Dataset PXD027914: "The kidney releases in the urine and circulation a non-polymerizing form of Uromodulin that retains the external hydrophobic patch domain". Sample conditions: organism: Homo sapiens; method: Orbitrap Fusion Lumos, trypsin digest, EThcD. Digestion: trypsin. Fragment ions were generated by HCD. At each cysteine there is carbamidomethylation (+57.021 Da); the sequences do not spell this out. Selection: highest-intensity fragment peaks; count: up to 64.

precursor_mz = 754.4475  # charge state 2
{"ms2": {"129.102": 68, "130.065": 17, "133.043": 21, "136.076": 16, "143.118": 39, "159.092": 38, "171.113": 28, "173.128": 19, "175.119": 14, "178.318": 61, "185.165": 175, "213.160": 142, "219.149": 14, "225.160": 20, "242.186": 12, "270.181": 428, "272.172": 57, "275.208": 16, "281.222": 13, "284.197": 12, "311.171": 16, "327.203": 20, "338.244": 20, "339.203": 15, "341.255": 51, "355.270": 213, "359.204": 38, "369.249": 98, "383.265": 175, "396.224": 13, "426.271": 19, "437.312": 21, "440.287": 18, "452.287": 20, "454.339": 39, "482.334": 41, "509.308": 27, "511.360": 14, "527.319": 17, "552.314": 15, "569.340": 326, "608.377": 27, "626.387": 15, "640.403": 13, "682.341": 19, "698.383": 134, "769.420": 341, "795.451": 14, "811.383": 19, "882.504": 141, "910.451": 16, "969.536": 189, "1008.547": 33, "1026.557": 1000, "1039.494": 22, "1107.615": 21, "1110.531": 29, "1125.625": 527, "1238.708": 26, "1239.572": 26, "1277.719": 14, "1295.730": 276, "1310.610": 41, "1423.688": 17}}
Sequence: IVGLVGSLAEPLSPR, 0.98
Modifications: none | Chemical formula: C68H118N18O20 | Monoisotopic mass: 1506.8770 Da | Mass error: +2.3 ppm | Share of listed intensity explained: 85% | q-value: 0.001
Fragment ions:
143.12: internal GL-CO
171.11: internal GL
175.12: y1
185.17: a2
213.16: b2
242.19: a3
270.18: b3
272.17: y2
327.20: internal GLVG
355.27: a4
359.20: y3
369.25: internal VGLV
383.27: b4
454.34: a5
482.33: b5
552.31: y5-NH3
569.34: y5
608.38: b7-H2O
626.39: b7
698.38: y6
769.42: y7
882.50: y8
969.54: y9
1008.55: y10-H2O
1026.56: y10
1107.62: y11-H2O
1125.63: y11
1238.71: y12
1277.72: y13-H2O
1295.73: y13